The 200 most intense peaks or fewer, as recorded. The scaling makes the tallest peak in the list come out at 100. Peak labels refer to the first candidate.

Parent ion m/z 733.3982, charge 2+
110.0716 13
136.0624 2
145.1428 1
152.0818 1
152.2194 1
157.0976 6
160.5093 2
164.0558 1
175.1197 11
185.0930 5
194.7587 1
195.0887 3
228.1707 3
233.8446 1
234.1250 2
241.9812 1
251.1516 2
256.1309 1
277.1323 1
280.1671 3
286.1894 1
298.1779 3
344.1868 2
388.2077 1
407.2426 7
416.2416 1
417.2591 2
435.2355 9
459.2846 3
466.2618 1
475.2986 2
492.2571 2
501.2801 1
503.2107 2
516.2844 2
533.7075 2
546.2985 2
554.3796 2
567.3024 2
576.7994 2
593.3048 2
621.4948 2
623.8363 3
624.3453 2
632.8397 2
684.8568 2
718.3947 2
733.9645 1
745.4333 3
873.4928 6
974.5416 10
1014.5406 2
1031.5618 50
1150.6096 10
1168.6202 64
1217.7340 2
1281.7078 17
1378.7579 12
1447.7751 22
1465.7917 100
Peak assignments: H immonium (110.0716) | a2 (157.0976) | y1 (175.1197) | b2 (185.0930) | internal HG (195.0887) | internal LH (251.1516) | b3-H2O (280.1671) | y2-NH3 (286.1894) | b3 (298.1779) | a4 (407.2426) | y3 (417.2591) | b4 (435.2355) | b5 (492.2571) | y9^2+ (516.2844) | b6 (593.3048) | y11-NH3^2+ (632.8397) | y6 (745.4333) | y7 (873.4928) | y8 (974.5416) | y9-NH3 (1014.5406) | y9 (1031.5618) | y10-H2O (1150.6096) | y10 (1168.6202) | y11 (1281.7078) | y12 (1378.7579) | p (1465.7917)
Assignment: SPLHGTQNTINKR - secure, 99%
Mods: none
Chemical formula: C61H104N22O20
Error: +1.4 ppm
Explained intensity: 82%
Bonds covered: 9 of 12
Protein's organism: Gallus gallus
Cleavage: one end was not made by the enzyme

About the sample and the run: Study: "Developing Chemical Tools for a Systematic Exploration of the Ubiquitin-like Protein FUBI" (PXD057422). Species of origin: Homo sapiens. The sample: strain: HEK293T; material: cell lysate pulldown; extract: neutravidin affinity pulldown. enzyme=trypsin. The instrument in this experiment was Orbitrap Exploris 480. Fragment peaks have been charge-reduced to 1+ wherever their charge could be determined.